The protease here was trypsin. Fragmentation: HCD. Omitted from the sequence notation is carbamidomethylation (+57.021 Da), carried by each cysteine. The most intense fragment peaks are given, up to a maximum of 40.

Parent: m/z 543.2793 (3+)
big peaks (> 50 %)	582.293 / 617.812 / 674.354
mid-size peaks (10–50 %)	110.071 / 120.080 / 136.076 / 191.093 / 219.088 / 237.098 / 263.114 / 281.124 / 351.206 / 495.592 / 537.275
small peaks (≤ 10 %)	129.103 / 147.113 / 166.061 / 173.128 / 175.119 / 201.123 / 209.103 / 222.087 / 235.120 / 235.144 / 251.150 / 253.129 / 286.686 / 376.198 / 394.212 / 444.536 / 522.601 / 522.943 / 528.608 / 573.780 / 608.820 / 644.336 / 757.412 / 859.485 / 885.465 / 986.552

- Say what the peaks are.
  110.071 is immonium H; 136.076 is immonium Y; 175.119 is y1; 251.150 is int(HL); 253.129 is a2; 263.114 is b2-H2O; 281.124 is b2; 286.686 is y4++; 351.206 is y5++; 376.198 is b3-H2O; 394.212 is b3; 495.592 is y12+++; 537.275 is p-H2O+++; 573.780 is y9-NH3++; 582.293 is y9++; 617.812 is y10++; 674.354 is y11++

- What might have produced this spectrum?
  [Acetyl]-THLAPYSDELRQR (prob. 0.99)